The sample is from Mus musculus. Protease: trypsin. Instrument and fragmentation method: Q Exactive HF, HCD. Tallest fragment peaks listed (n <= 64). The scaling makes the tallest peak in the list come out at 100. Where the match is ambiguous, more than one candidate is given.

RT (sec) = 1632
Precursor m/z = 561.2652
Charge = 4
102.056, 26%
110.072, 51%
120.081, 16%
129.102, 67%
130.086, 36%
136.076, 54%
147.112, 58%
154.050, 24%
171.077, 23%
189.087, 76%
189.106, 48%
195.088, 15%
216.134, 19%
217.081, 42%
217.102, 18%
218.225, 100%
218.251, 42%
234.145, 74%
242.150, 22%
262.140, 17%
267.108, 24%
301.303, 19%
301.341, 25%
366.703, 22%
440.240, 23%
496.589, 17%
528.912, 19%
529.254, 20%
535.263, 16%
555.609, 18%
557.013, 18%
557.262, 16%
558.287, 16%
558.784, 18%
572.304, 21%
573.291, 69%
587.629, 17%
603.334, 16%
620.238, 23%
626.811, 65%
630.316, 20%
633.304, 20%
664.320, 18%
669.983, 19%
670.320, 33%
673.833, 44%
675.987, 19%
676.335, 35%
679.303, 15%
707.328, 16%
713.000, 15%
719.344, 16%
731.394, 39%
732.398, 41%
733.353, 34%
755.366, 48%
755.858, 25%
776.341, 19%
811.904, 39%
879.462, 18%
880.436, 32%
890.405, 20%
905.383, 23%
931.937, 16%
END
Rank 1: SEEHHLYSNPVREEATESK
Confidence: confident, 99%
Elemental formula: C94H144N28O36; Theoretical neutral mass: 2241.0298 Da; Explained intensity: 48%; Species: Mus musculus; Order not shown by the fragments: S1-E2, E3-H4, P10-E13, A15-E17
Marked peaks: y1 at 147.112, y2 at 234.145, y5 at 535.263, y6 at 664.320, y10(2+) at 573.291, y11(2+) at 630.316, y12(2+) at 673.833, y13(2+) at 755.366, y14(2+) at 811.904, y15(2+) at 880.436, y17(3+) at 675.987, b2 at 217.081, b5 at 620.238, y1-H2O at 129.102, y1-NH3 at 130.086, y2-H2O at 216.134, y7-NH3 at 776.341, b16-NH3(2+) at 931.937, a2 at 189.087, parent-NH3(4+) at 557.013, internal EH at 267.108, imm. E at 102.056, imm. H at 110.072, imm. Y at 136.076, parent-NH3(4+) 13C at 557.262